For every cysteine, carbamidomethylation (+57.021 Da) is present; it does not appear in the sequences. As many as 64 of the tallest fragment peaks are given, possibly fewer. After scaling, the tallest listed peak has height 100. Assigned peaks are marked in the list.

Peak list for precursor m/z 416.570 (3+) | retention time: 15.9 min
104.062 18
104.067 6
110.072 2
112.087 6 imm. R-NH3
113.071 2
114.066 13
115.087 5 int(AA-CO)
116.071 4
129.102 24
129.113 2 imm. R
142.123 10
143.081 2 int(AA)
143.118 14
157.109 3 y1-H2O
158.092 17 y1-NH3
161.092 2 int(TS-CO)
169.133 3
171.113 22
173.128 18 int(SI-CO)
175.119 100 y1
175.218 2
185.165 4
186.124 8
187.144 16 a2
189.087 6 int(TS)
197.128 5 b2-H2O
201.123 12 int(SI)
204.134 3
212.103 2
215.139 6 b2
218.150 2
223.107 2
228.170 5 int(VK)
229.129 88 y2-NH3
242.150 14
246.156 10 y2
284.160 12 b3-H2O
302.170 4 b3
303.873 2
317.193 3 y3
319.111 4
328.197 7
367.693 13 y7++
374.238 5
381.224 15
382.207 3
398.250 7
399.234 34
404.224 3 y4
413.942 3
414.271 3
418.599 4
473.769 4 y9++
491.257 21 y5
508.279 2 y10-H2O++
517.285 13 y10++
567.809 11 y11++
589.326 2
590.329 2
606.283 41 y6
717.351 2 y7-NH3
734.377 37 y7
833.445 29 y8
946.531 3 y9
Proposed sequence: ITSIVKDSSAAR, secure
PTMs: none | Formula: C52H94N16O19 | Explained intensity: 67% | Bonds covered: 11 of 11 | Organism: Homo sapiens | Neutral mass: 1246.688 Da | Residues the ladder does not order: none

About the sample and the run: Sampled organism(s): Homo sapiens. Experimental condition: material: right atrium biopsy; clinical group: mitral valve regurgitation; fraction: 2. Cleavage enzyme: trypsin. Acquisition: HCD on Q Exactive.